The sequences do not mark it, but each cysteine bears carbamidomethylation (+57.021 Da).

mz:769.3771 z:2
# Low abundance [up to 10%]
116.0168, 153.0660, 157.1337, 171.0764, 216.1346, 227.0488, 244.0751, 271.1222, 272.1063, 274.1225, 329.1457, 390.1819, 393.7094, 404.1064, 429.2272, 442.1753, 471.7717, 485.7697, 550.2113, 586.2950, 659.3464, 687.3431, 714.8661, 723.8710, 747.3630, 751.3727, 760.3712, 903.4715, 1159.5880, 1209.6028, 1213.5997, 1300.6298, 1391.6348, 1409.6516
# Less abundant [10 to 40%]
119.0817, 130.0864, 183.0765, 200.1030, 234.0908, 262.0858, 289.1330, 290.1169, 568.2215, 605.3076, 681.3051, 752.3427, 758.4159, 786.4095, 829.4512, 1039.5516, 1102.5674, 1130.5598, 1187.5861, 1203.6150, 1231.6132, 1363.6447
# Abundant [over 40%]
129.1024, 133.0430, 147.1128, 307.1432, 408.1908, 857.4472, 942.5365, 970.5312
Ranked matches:
* AQETRTVALCTCK	very strong, 99%
Modifications: only the fixed ones; Calculated mass: 1536.7388 Da; Precursor error: +0.5 ppm; Share of listed intensity explained: 86%; Bonds covered: 10 of 12; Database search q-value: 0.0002; Taxon: Mus musculus; Measured neutral mass: 1536.740 Da
Ion assignments: {"y1": 147.11, "y2": 307.14, "y3": 408.19, "y4": 568.22, "y5": 681.31, "y6": 752.34, "y10": 1209.60, "y10^2": 605.31, "b2": 200.10, "b3": 329.15, "b5": 586.30, "b6": 687.34, "b7": 786.41, "b7^2": 393.71, "b8": 857.45, "b8^2": 429.23, "b9": 970.53, "b9^2": 485.77, "b10": 1130.56, "b11": 1231.61, "b12": 1391.63, "y1-H2O": 129.10, "y1-NH3": 130.09, "y2-H2O": 289.13, "y2-NH3": 290.12, "y3-H2O": 390.18, "y4-H2O": 550.21, "b2-NH3": 183.08, "b11-H2O": 1213.60, "a6": 659.35, "a7": 758.42, "a8": 829.45, "a9": 942.54, "a10": 1102.57, "a11": 1203.62, "a12": 1363.64, "prec-H2O^2": 760.37, "CT-CO internal": 234.09, "CT-H2O internal": 244.08, "CT internal": 262.09, "LC internal": 274.12, "Imm-C(cam)": 133.04}

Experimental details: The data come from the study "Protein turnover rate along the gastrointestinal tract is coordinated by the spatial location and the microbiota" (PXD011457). The origin of the sample is Mus musculus. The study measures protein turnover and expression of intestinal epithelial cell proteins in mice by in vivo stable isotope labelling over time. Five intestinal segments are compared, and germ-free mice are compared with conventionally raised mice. Experimental condition: fraction: SAX fraction pH 11. The peptides come from proteins digested with trypsin. How were the ions fragmented? By HCD.